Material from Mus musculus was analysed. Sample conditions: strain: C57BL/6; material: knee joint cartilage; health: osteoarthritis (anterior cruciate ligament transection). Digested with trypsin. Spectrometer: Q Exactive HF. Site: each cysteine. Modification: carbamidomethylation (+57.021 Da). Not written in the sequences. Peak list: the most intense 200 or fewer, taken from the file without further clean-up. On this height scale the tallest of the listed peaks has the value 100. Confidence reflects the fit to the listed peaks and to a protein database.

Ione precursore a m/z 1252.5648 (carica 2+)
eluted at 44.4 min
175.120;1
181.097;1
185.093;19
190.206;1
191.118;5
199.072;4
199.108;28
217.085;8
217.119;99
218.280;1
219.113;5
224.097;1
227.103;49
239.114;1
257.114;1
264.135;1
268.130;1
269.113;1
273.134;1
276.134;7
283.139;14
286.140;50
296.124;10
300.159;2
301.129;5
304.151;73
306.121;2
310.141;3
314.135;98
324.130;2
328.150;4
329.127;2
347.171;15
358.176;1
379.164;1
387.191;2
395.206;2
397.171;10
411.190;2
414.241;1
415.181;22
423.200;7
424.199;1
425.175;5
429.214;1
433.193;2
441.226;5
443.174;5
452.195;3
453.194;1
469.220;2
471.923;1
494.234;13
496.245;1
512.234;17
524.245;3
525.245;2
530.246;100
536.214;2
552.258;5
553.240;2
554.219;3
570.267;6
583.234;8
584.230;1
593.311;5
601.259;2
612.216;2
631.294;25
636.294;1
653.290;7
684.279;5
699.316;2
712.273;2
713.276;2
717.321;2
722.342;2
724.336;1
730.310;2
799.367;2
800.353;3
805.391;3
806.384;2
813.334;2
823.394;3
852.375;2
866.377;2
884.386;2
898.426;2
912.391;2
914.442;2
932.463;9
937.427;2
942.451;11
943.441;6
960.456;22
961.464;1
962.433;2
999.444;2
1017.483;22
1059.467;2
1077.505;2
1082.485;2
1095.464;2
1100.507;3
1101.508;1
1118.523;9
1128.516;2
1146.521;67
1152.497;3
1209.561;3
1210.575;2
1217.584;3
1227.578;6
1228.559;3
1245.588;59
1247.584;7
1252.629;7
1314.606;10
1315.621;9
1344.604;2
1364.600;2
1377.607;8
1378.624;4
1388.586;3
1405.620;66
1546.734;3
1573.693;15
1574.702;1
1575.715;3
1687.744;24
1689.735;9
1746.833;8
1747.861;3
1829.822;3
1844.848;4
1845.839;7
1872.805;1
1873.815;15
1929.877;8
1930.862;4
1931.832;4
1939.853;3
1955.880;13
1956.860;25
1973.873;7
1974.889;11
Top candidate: AFQFVETHGEVCPANWTPESPT (0.99)
Monoisotopic mass: 2503.1114 Da
Mass error: +1.4 ppm
Bonds covered: 18 of 21
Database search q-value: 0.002
Precursor neutral mass: 2503.115 Da
Specificity: one end was not made by the enzyme
Residues whose order the peaks leave open: A1-F2, P13-A14, P21-T22
Assigned peaks:
217.12,y2
304.15,y3
433.19,y4
530.25,y5
631.29,y6
219.11,b2
347.17,b3
494.23,b4
593.31,b5
722.34,b6
823.39,b7
960.46,b8
1017.48,b9
1146.52,b10
1245.59,b11
1405.62,b12
1573.69,b14
1687.74,b15
1873.82,b16
937.43,b16++
1974.89,b17
199.11,y2-H2O
286.14,y3-H2O
415.18,y4-H2O
512.23,y5-H2O
799.37,y7-H2O
1082.49,y10-NH3
805.39,b7-H2O
942.45,b8-H2O
943.44,b8-NH3
1128.52,b10-H2O
1227.58,b11-H2O
1228.56,b11-NH3
1388.59,b12-NH3
1956.86,b17-H2O
191.12,a2
932.46,a8
1118.52,a10
1845.84,a16
185.09,SP internal
227.10,PE internal
239.11,TH internal
273.13,NW-CO internal
276.13,FQ internal
283.14,PAN internal
296.12,PES-H2O internal
301.13,NW internal
306.12,HGE-H2O internal
310.14,TPE-H2O internal
314.14,PES internal
324.13,HGE internal
328.15,TPE internal
329.13,CPA internal
411.19,PESP internal
423.20,FQF internal
425.18,ETHG internal
443.17,CPAN internal
469.22,PANW internal
570.27,PANWT internal
961.46,b8 isotope
1574.70,b14 isotope